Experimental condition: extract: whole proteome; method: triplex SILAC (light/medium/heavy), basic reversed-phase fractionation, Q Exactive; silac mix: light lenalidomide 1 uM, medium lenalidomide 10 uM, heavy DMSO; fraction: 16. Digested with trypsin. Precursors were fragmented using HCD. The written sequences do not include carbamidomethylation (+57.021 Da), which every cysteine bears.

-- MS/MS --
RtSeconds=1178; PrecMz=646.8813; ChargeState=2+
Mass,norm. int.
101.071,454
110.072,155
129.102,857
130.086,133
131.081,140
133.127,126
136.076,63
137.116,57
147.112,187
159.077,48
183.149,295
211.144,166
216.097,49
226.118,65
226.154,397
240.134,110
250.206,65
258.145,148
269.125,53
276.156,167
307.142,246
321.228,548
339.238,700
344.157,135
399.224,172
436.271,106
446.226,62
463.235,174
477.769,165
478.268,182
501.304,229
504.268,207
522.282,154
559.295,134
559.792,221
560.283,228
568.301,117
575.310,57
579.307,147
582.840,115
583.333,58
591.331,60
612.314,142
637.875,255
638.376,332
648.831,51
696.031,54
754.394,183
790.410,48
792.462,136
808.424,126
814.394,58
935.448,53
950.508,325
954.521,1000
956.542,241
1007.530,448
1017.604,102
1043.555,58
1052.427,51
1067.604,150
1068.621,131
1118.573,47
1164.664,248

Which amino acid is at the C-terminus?
Lysine, K.

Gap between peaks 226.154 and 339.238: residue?
The distance between the peaks is 113.084, which fits the residue mass of leucine or isoleucine (L/I), 113.084.

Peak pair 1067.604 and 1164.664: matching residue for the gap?
The peaks are 97.060 apart, matching proline (P) with residue mass 97.053.

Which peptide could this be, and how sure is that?
1) KPIPLENPKEK (almost certain)

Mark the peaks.
129.102 (y(1)-H2O) | 130.086 (y(1)-NH3) | 147.112 (y(1)) | 183.149 (int. PI-CO) | 211.144 (int. PI) | 226.154 (b(2)) | 258.145 (y(2)-H2O) | 276.156 (y(2)) | 321.228 (b(3)-H2O) | 339.238 (b(3)) | 477.769 (y(8)²⁺) | 478.268 (y(8)²⁺ M+1) | 501.304 (y(4)) | 582.840 (y(10)²⁺) | 637.875 (precursor-H2O²⁺) | 638.376 (precursor-NH3²⁺) | 792.462 (b(7)) | 954.521 (y(8)) | 1017.604 (b(9)) | 1067.604 (y(9)) | 1164.664 (y(10))

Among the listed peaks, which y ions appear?
y1, y2, y4, y8, y9 and y10.